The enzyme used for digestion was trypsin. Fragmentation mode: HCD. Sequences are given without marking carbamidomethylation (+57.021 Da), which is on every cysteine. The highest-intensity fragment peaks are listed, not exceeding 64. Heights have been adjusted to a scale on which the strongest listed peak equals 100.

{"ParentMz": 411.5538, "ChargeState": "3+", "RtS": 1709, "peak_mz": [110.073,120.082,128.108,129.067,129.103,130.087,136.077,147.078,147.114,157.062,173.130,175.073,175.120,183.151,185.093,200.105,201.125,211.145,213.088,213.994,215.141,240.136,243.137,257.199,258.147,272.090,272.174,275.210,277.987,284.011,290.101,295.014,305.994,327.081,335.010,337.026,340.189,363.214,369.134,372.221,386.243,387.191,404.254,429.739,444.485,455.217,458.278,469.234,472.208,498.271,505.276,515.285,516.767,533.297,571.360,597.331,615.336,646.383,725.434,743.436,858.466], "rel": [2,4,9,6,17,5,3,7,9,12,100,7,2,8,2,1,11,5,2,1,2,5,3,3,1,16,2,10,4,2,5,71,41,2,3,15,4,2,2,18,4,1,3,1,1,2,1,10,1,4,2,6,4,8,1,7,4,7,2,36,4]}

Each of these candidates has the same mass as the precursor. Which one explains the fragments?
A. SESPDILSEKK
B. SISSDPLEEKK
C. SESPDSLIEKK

B = SISSDPLEEKK. Counting the matched b and y ions gives 3 for A, 11 for B and 3 for C.

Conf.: confident, 99%
Annotation: 173.130 [a2] | 743.436 [y6] | 372.221 [y6++] | 129.103 [y1-H2O] | 272.090 [SSD-H2O internal] | 157.062 [SS-H2O internal] | 201.125 [b2] | 275.210 [y2] | 469.234 [PLEE internal] | 147.114 [y1] | 533.297 [y4] | 183.151 [PL-CO internal] | 646.383 [y5] | 597.331 [PLEEK internal] | 175.073 [SS internal] | 147.078 [SS-CO internal] | 515.285 [y4-H2O] | 130.087 [y1-NH3] | 211.145 [PL internal] | 290.101 [SSD internal] | 386.243 [y3-H2O] | 340.189 [PLE internal] | 516.767 [y9++] | 858.466 [y7] | 257.199 [y2-H2O] | 404.254 [y3] | 243.137 [LE internal] | 215.141 [LE-CO internal] | 455.217 [DPLE internal] | 363.214 [y6-H2O++] | 213.088 [DP internal] | 185.093 [DP-CO internal] | 429.739 [y7++] | 387.191 [EEK internal] | 258.147 [y4-H2O++] | 472.208 [b5-H2O]